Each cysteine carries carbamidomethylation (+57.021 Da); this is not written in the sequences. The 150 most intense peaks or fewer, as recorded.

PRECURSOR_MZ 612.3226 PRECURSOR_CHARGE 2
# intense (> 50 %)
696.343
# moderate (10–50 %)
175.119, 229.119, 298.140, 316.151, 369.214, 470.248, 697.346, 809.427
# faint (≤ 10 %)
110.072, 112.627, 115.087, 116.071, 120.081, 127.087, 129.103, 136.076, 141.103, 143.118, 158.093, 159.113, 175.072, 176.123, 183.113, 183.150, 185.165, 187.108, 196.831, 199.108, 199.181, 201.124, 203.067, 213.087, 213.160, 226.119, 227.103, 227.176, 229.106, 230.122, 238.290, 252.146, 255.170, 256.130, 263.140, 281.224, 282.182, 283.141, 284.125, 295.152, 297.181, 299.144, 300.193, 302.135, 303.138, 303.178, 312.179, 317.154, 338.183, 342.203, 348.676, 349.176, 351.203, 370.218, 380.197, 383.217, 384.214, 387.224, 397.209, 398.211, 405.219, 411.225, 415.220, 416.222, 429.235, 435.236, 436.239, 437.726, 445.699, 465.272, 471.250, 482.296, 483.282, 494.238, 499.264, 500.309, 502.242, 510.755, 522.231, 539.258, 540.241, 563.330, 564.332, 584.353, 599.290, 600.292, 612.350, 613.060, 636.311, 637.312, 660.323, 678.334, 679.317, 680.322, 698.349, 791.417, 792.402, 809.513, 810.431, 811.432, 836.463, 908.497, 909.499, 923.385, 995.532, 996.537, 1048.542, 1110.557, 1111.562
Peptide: LDSVLPESAHR, almost certain, 99%
Calculated monoisotopic mass: 1222.6306 Da; Explained intensity: 82%; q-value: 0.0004; Organism: Homo sapiens; Cleavage: one end was not made by the enzyme; Order taken from the database: none
Fragment assignments:
110.072	imm. H
158.093	y1-NH3
159.113	SV-CO internal
175.072	DS-CO internal
175.119	y1
176.123	y1 13C
185.165	VL-CO internal
187.108	SV internal
199.108	PE-CO internal
201.124	a2
203.067	DS internal
213.160	VL internal
227.103	PE internal
229.119	b2
230.122	b2 13C
282.182	SVL-H2O internal
284.125	DSV-H2O internal
295.152	y2-NH3
298.140	b3-H2O
299.144	b3-H2O 13C
300.193	SVL internal
302.135	DSV internal
303.138	DSV internal 13C
312.179	y2
316.151	b3
317.154	b3 13C
348.676	y6(2+)
349.176	y6(2+) 13C
383.217	y3
387.224	a4
397.209	b4-H2O
398.211	b4-H2O 13C
405.219	y7(2+)
415.220	b4
416.222	b4 13C
470.248	y4
471.250	y4 13C
522.231	PESAH internal
599.290	y5
600.292	y5 13C
678.334	y6-H2O
679.317	y6-NH3
680.322	y6-NH3 13C
696.343	y6
697.346	y6 13C
698.349	y6 13C2
791.417	y7-H2O
792.402	y7-NH3
809.427	y7
810.431	y7 13C
811.432	y7 13C2
908.497	y8
909.499	y8 13C
995.532	y9
996.537	y9 13C
1110.557	y10
1111.562	y10 13C

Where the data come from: Organism of origin: Homo sapiens. Sample details: material: sputum. The enzyme used for digestion was trypsin. MS/MS acquired on Q Exactive HF.